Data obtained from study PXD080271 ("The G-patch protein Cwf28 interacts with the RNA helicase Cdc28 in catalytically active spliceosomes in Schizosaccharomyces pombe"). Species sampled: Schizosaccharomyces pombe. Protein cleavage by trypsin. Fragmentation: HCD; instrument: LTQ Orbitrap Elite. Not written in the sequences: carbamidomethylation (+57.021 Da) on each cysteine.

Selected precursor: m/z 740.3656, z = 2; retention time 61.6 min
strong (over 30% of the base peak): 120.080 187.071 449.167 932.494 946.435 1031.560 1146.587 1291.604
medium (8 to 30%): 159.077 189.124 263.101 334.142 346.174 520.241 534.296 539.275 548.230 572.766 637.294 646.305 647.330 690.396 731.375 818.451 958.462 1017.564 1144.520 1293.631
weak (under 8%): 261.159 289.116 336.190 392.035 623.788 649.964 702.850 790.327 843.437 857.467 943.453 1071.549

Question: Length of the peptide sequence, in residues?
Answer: The peptide is 13 residues long.

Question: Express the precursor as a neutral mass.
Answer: The expression (m/z − 1.00728) × 2 evaluates to 1478.717 Da.

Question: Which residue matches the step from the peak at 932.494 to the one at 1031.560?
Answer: A residue mass of 99.068, that of valine (V), matches the observed gap of 99.066.

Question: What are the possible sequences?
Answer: DAFDVNQRPTFLG (near certain)

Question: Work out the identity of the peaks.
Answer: imm(F) (120.080); a2 (159.077); b2 (187.071); y2 (189.124); internal FL (261.159); internal FD (263.101); b3 (334.142); y3 (336.190); internal PTF (346.174); b4 (449.167); a5 (520.241); y5 (534.296); b5 (548.230); b10^2 (572.766); b11-18^2 (637.294); b11^2 (646.305); y11^2 (647.330); y6 (690.396); b12^2 (702.850); b7 (790.327); y7 (818.451); y8 (932.494); b8 (946.435); y9 (1031.560); b10 (1144.520); y10 (1146.587); b11 (1291.604)

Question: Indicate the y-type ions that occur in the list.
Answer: y2, y3, y5, y6, y7, y8, y9, y10 and y11.